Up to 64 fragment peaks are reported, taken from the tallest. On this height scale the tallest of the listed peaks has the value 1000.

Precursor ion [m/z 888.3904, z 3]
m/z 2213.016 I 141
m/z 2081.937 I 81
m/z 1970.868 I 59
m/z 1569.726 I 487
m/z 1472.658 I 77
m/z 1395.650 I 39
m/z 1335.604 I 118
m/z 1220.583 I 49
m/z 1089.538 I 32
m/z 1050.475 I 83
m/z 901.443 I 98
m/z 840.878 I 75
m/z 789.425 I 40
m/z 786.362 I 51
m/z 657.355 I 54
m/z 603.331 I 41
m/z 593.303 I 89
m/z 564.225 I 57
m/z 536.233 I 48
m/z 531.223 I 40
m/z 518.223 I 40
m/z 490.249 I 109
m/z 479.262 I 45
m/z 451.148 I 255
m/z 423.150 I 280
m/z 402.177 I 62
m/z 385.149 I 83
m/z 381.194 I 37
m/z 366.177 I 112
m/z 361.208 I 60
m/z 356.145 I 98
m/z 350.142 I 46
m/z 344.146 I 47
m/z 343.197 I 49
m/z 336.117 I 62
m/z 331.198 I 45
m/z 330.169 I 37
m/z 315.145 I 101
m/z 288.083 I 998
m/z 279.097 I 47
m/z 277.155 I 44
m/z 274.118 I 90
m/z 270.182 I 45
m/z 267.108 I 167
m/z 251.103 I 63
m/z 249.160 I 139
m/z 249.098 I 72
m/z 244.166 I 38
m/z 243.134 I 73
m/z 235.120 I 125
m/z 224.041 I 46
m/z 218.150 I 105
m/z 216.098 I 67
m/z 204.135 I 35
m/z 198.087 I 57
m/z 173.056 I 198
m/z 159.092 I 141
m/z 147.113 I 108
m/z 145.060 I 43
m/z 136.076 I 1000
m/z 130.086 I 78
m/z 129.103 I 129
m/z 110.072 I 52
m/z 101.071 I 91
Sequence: DGDYIESWQPHDMTEQQIEE[+14.0157]AK, probability 0.90
Elemental formula: C114H167N29O43S
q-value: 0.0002
From protein: Formate-dependent phosphoribosylglycinamide formyltransferase (purT, P39771)
Residues: 219-240
Species: Bacillus subtilis
Stretches of unproven order: D1-G2, S7-Q9, T14-Q17
What each peak is: {"136.08": "Imm-Y", "288.08": "b3", "1569.73": "y13", "423.15": "a4", "451.15": "b4", "173.06": "b2", "159.09": "Imm-W", "2213.02": "y18", "249.16": "int. YI-CO", "129.10": "y1-H2O", "235.12": "int. PH", "1335.60": "y11", "490.25": "y4", "147.11": "y1", "218.15": "y2", "315.15": "int. WQ", "101.07": "Imm-Q", "274.12": "int. SW", "1050.48": "y17++", "2081.94": "y17-H2O", "130.09": "y1-NH3", "1472.66": "y12", "840.88": "y14-NH3++", "243.13": "int. IE", "251.10": "int. DY-CO", "336.12": "int. GDY", "402.18": "int. SWQ", "361.21": "y3", "1970.87": "y16", "564.23": "b5", "110.07": "Imm-H", "1220.58": "y10", "343.20": "y3-H2O", "536.23": "a5", "344.15": "int. EE[+14.0157]A", "279.10": "int. DY", "350.14": "int. PHD", "277.16": "int. YI", "145.06": "a2", "603.33": "y5", "531.22": "int. ESWQ", "1089.54": "y9"}

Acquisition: Sample origin: Bacillus subtilis subsp. subtilis str. 168. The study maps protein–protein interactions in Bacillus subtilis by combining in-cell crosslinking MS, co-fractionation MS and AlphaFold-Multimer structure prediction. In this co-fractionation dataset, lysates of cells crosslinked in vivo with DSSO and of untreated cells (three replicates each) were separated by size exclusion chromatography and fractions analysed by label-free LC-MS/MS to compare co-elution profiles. Sample conditions: strain: 168. Peptides were produced with trypsin as the protease. Data acquired on Q Exactive.